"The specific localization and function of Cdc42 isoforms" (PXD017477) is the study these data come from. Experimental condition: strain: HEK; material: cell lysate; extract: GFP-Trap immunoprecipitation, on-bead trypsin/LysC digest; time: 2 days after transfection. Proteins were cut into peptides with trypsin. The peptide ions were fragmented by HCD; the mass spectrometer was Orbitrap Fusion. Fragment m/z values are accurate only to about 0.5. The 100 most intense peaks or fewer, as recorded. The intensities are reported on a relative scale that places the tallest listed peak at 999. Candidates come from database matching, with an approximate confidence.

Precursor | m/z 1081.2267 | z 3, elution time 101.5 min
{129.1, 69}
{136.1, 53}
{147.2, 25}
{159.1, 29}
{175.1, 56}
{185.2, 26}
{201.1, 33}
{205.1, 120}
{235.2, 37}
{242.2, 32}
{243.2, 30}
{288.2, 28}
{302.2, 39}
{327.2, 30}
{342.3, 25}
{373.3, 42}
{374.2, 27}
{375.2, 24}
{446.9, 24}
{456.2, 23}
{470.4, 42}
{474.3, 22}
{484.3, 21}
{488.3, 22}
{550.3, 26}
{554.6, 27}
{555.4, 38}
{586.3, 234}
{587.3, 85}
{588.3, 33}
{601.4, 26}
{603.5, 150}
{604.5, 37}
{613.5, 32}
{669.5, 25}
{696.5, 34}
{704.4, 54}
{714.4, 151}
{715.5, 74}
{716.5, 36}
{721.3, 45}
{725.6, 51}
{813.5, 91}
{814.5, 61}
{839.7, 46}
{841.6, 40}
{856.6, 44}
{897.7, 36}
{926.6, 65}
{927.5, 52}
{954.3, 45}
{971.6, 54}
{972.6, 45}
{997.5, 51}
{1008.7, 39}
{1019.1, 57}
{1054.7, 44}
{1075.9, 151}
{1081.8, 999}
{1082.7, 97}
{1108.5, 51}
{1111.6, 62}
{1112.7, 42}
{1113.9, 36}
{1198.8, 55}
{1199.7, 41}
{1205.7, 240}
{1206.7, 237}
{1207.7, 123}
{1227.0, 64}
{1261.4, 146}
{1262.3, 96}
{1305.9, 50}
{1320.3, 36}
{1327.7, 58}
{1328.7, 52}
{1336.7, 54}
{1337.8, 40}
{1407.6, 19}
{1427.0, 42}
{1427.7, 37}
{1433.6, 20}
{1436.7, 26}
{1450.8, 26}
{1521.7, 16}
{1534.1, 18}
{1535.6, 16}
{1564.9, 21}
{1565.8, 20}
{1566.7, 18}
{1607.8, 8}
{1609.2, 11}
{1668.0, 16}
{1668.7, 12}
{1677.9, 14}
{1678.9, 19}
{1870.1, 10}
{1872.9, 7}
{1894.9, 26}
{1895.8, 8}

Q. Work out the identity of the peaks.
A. y1 = 175.1 | y2 = 288.2 | y7 = 856.6 | y8 = 971.6 | y9 = 1108.5 | y10 = 1205.7 | y10^2+ = 603.5 | y11 = 1336.7 | y13 = 1564.9 | y21^2+ = 1261.4 | b7 = 721.3 | b13 = 1436.7 | b18^2+ = 1019.1 | b27^2+ = 1534.1 | b3-H2O = 302.2 | y11 isotope = 1337.8 | y13 isotope = 1565.8

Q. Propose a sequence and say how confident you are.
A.
* MSTANTDPFKDDLKIDLMPHDLITQLLR: near certain

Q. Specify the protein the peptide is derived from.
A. Gamma-tubulin complex component 2 (TUBGCP2, Q9BSJ2), residues 561 to 588.

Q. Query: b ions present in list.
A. b7, b13, b18 and b27.